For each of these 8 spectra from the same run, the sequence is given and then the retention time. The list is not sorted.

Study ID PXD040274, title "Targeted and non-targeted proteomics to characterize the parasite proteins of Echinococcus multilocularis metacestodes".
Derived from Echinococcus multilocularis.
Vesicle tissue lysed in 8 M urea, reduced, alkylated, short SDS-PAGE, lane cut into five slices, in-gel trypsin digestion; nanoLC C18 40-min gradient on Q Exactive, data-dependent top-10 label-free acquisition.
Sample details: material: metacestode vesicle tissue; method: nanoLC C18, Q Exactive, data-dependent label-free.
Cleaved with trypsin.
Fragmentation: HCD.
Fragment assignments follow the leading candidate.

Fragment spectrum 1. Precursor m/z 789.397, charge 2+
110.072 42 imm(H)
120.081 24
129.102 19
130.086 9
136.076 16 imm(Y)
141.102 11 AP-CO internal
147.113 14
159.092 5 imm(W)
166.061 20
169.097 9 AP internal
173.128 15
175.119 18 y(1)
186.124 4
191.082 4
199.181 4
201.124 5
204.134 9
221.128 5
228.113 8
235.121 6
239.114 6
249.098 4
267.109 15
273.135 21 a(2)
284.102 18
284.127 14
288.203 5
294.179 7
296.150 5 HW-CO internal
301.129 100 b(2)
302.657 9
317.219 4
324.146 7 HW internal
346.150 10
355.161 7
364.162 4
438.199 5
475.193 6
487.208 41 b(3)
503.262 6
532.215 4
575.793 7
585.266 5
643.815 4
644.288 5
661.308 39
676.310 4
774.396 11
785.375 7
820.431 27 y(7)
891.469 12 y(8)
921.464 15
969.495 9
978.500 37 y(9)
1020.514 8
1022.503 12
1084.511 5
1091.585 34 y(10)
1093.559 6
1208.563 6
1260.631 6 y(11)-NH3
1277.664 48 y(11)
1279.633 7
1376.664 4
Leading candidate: YHWLSAPQAYVSR (very strong, 99%)
Likely co-fragmented peptide: TVPADATFLPQTC[+57.0215]R/2 at m/z 788.89, with b(2) at 201.124 | y(5) at 661.308 | y(6) at 774.396 | y(7) at 921.464 | y(8) at 1022.503 | y(12) at 1376.664
tR = 30.4 min

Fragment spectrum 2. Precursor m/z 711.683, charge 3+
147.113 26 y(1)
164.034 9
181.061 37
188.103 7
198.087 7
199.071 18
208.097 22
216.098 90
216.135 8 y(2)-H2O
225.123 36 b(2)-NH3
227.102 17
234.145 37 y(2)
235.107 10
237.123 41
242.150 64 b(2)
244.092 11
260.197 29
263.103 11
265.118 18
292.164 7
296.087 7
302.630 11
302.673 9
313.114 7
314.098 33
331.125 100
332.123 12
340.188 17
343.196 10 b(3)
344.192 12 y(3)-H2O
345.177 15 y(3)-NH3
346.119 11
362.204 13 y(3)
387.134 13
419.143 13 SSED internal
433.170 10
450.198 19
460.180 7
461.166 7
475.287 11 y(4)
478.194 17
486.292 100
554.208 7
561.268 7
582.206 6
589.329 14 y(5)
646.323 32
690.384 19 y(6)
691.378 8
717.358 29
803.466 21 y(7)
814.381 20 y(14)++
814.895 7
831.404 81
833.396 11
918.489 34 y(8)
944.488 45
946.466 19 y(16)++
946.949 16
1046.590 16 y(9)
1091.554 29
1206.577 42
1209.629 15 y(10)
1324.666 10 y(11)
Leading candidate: LQTYSSEDYKDLTNLQSK (very strong, 99%)
Likely co-fragmented peptide: SQDFINAC[+57.0215]PELK/2 at m/z 711.34, with b(2) at 216.098 | y(2) at 260.197 | b(3) at 331.125 | b(4) at 478.194 | y(4) at 486.292 | y(5) at 646.323 | y(6) at 717.358 | y(7) at 831.404 | y(8) at 944.488 | y(9) at 1091.554 | y(10) at 1206.577
tR = 29.3 min

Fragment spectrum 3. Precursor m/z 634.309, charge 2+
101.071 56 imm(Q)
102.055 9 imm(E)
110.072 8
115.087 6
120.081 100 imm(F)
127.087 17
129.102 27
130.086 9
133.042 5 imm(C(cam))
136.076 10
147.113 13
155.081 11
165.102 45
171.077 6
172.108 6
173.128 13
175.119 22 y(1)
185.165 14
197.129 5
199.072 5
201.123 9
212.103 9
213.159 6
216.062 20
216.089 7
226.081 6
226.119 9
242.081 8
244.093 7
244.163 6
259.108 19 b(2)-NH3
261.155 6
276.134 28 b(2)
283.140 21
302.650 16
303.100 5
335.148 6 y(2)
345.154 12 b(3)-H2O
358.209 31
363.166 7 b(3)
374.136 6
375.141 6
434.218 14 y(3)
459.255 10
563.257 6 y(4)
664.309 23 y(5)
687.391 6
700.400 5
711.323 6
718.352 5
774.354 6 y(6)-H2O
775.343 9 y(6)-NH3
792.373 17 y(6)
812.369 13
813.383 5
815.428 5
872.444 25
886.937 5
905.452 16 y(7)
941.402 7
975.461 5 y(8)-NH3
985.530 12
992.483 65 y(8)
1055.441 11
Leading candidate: FQSLQTEVC[+57.0215]R (very strong, 99%)
tR = 23.6 min

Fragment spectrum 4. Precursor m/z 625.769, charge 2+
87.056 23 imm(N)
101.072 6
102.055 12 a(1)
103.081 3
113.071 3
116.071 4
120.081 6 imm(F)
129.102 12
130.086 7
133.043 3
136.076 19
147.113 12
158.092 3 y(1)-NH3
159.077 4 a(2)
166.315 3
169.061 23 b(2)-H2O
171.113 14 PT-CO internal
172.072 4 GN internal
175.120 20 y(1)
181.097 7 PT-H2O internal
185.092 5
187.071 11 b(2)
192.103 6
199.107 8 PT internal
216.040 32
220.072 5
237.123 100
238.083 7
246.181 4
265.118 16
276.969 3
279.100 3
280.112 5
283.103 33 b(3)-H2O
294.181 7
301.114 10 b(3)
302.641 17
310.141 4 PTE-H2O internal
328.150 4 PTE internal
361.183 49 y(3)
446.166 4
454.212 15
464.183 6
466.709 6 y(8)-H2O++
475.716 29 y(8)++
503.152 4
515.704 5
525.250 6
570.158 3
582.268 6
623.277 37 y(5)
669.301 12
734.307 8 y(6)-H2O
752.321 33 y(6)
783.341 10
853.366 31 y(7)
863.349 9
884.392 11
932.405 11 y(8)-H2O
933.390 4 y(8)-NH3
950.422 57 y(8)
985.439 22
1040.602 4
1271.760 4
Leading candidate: EGNPTEFDGER (very strong, 99%)
Likely co-fragmented peptide: TYTTNSGAC[+57.0215]FK/2 at m/z 625.28, with y(1) at 147.113 | b(2) at 265.118 | y(2) at 294.181 | y(3) at 454.212 | y(4) at 525.250 | y(5) at 582.268 | y(6) at 669.301 | y(7) at 783.341 | y(8) at 884.392 | y(9) at 985.439
tR = 18.8 min

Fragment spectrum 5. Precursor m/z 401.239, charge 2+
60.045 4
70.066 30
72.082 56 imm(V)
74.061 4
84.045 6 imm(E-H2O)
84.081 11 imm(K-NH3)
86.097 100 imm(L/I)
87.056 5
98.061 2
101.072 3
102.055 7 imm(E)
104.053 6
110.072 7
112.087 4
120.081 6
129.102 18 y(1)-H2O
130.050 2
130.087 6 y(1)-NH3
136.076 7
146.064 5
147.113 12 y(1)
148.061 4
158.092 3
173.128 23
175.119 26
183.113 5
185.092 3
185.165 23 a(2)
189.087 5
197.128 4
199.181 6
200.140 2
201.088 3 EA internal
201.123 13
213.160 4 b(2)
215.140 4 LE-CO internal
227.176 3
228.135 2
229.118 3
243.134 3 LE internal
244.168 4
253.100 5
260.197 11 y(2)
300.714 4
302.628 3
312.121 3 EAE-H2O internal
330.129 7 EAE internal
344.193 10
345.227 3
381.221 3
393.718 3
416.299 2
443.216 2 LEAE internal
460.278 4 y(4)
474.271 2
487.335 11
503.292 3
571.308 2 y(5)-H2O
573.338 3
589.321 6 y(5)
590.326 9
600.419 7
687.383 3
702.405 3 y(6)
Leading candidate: VLEAEIK (very strong, 99%)
tR = 19.7 min

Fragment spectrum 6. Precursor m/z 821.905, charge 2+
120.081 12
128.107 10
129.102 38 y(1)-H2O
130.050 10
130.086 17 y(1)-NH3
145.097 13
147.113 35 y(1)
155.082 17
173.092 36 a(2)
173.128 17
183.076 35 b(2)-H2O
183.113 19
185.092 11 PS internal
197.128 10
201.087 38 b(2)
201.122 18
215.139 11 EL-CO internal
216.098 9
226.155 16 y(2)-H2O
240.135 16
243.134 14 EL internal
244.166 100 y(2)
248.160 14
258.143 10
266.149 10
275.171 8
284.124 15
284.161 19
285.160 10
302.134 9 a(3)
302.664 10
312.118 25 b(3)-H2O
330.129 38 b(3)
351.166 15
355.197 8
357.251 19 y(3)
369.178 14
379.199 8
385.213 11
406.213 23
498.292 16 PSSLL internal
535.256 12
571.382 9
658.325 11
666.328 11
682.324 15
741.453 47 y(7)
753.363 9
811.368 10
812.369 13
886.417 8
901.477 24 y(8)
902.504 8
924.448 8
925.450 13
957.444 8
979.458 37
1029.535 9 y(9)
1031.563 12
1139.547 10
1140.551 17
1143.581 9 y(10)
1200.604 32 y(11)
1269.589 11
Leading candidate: EAELGNQC[+57.0215]PSSLLPK (strong, 90%)
Likely co-fragmented peptide: VTTAESQLEFEMQK/2 at m/z 820.89, with b(2) at 201.122 | y(2) at 275.171 | y(3) at 406.213 | y(4) at 535.256 | y(5) at 682.324 | y(6) at 811.368 | y(7) at 924.448 | y(9) at 1139.547
tR = 30.3 min

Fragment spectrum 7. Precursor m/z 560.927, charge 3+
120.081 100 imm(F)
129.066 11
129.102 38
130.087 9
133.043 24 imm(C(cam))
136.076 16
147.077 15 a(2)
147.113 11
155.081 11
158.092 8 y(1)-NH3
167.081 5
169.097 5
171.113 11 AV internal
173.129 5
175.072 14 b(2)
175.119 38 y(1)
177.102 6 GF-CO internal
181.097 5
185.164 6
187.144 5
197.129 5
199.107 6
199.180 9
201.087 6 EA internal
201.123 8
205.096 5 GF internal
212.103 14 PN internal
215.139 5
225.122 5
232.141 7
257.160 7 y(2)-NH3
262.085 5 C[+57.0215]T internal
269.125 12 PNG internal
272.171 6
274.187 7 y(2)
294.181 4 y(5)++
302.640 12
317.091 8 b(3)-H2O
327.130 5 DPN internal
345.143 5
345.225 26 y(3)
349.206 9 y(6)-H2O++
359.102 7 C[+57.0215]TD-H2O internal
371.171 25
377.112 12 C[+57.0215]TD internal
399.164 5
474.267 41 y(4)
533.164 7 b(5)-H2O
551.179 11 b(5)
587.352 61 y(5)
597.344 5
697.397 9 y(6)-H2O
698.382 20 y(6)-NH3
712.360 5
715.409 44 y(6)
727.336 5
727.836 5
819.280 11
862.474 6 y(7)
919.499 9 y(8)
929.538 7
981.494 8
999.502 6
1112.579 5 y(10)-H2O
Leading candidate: SSC[+57.0215]TDPNGFQLEAVR (very strong, 99%)
tR = 28.9 min

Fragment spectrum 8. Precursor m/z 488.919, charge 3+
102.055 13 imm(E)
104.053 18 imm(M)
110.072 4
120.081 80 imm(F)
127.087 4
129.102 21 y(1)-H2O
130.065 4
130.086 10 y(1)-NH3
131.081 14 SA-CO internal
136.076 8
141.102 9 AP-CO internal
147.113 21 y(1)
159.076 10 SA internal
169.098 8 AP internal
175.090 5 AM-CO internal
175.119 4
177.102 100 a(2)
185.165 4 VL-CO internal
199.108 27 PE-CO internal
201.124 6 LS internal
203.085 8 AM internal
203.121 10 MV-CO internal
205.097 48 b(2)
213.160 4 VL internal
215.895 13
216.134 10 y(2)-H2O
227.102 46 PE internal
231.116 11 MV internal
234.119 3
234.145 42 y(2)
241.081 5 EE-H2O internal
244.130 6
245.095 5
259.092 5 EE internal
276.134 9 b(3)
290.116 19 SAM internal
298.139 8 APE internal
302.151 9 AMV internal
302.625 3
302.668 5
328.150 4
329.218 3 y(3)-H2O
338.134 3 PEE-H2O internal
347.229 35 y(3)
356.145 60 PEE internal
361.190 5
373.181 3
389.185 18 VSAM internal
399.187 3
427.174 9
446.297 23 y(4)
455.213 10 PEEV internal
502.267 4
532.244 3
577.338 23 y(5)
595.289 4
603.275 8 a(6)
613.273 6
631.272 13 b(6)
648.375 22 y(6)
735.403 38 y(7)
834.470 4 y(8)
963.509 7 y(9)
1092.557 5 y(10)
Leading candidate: GFAPEEVSAMVLSK (very strong, 99%)
tR = 38.4 min